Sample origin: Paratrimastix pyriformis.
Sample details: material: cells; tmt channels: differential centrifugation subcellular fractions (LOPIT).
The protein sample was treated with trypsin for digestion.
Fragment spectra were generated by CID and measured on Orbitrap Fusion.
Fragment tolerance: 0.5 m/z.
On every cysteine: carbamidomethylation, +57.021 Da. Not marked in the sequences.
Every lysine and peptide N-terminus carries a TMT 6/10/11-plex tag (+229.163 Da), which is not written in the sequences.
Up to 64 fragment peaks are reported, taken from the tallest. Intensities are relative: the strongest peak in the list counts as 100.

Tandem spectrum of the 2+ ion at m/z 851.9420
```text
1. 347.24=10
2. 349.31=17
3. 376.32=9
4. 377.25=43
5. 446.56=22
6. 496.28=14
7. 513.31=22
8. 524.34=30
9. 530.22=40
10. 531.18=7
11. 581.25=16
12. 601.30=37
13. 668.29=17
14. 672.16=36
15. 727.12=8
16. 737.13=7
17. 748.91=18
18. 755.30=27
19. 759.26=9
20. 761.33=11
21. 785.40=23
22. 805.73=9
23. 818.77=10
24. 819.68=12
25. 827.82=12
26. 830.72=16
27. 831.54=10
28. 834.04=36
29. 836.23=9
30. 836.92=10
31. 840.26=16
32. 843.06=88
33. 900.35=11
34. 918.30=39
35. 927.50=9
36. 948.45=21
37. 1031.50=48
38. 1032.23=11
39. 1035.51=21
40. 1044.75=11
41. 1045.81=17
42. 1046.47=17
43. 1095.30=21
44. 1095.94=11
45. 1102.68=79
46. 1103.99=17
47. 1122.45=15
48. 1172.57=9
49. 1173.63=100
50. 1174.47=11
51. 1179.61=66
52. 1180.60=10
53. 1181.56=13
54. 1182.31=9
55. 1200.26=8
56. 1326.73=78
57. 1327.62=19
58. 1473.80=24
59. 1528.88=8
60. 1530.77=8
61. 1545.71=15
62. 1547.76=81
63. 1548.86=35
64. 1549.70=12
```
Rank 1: FFGSSYLAAPNGSR
Posterior probability: 0.99
Modifications: only the fixed ones; Calculated mass: 1701.8678 Da; Intensity explained: 63%; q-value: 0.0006; Source protein: Beta-alanine synthase (PAPYR_7641, A0ABQ8UCJ0); Measured neutral mass: 1701.869 Da; Peptide ends: one end was not made by the enzyme; Order not fixed by the main ion series: P10-S13
Peak labels: 530.22 y5, 601.30 y6, 672.16 y7, 785.40 y8, 948.45 y9, 1035.51 y10, 1122.45 y11, 1179.61 y12, 1326.73 y13, 377.25 b1, 524.34 b2, 581.25 b3, 668.29 b4, 755.30 b5, 918.30 b6, 1031.50 b7, 1102.68 b8, 1173.63 b9, 1528.88 b13, 513.31 y5-NH3, 900.35 b6-H2O, 349.31 a1, 496.28 a2, 843.06 precursor-H2O++, 531.18 y5 M+1, 1174.47 b9 M+1, 1180.60 y12 M+1, 1327.62 y13 M+1